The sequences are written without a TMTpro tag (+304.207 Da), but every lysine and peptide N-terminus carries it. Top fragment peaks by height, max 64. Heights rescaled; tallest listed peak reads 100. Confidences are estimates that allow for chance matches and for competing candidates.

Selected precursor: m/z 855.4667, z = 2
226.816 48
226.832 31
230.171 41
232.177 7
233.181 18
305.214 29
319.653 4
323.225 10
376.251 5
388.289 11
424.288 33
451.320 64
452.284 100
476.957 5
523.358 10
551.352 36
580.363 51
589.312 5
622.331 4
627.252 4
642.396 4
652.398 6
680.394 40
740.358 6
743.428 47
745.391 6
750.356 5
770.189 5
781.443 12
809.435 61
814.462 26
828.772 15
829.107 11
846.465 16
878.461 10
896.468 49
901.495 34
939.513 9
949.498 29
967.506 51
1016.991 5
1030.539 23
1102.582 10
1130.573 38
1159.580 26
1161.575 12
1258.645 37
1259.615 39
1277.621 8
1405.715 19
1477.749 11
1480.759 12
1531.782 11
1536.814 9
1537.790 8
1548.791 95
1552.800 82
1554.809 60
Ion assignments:
- intact tag, 305.214
- a1+, 424.288
- y1+, 451.320
- b1+, 452.284
- a2+, 523.358
- b2+, 551.352
- y2+, 580.363
- a3+, 652.398
- b3+, 680.394
- y3+, 743.428
- a4+, 781.443
- b4+, 809.435
- y4+, 814.462
- p-H2O++, 846.465
- b5-H2O+, 878.461
- b5+, 896.468
- y5+, 901.495
- a6+, 939.513
- b6-H2O+, 949.498
- b6+, 967.506
- y6+, 1030.539
- a7+, 1102.582
- b7+, 1130.573
- y7+, 1159.580
- y8+, 1258.645
- b8+, 1259.615
Plausible peptides:
#1 FVEESAYEK, 0.99
Modifications: only the fixed ones; Calculated monoisotopic mass: 1708.9169 Da; Matched intensity: 60%; Taxon: Bdellovibrio bacteriovorus; Observed mass: 1708.919 Da; Order not fixed by the main ion series: none

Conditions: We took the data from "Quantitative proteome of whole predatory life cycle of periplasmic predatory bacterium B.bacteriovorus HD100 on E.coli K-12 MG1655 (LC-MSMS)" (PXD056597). The sample originates from Bdellovibrio bacteriovorus HD100. The sample: strain: HD100 and K-12 MG1655; material: cell pellet; genotype: wild type; medium: Ca/HEPES buffer. Protein digestion was performed with trypsin. Acquisition instrument: Orbitrap Fusion Lumos.